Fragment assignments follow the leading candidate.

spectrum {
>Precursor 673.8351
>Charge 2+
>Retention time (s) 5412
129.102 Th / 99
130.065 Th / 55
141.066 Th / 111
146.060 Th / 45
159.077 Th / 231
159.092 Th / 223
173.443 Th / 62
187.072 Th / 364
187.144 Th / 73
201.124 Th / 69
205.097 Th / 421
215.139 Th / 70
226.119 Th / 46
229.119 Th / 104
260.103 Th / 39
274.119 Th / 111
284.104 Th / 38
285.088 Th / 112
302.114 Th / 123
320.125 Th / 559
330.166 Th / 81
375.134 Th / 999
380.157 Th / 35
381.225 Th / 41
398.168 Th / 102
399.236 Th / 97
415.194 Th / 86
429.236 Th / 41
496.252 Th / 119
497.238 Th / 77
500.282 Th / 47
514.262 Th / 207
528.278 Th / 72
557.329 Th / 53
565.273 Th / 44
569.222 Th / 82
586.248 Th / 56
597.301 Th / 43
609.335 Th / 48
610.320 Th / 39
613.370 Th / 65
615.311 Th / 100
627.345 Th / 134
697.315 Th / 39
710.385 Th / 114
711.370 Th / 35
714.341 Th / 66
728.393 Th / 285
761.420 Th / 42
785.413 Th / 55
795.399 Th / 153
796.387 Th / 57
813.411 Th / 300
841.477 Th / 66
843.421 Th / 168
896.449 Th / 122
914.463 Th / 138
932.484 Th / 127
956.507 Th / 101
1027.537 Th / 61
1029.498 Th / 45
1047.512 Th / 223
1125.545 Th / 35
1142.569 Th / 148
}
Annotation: 320.125 y2, 205.097 y1, 187.072 b2, 813.411 b8, 159.077 a2, 1047.512 y9, 159.092 W immonium, 795.399 b8-H2O, 1142.569 b11, 914.463 b9, 932.484 y8, 302.114 y2-H2O, 896.449 b9-H2O, 229.119 int(ID), 615.311 y5-H2O, 399.236 int(GNKV), 415.194 y3-H2O, 569.222 b6-NH3, 330.166 int(TLD), 187.144 int(TL-CO), 215.139 int(TL), 201.124 int(VT), 714.341 b7, 1027.537 b10, 796.387 b8-NH3, 586.248 b6, 785.413 a8, 1029.498 y9-H2O, 761.420 y6, 429.236 int(VTLD), 697.315 b7-NH3, 1125.545 b11-NH3
Top candidate: GEIDGNKVTLDW (confidence 99%)
Precursor error: +3.2 ppm; Share of listed intensity explained: 55%; Bond coverage: 9 of 11; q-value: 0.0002; Source protein: Nucleolin (NCL, P19338); Protein's organism: Homo sapiens; Residues the ladder does not order: G1-E2, G5-N6

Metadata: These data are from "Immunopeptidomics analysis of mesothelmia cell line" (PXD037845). Biological source: Homo sapiens. Cryomilled cells lysed in IGEPAL buffer; HLA-I complexes captured with W6/32 antibody, eluted with 10% acetic acid, RP-HPLC fractionated into 48 fractions concatenated to 10; nanoLC C18 Orbitrap Fusion DDA, HCD, no enzyme. Keep in mind that nobody digested this sample with a protease before measuring it. Measured on Orbitrap Fusion.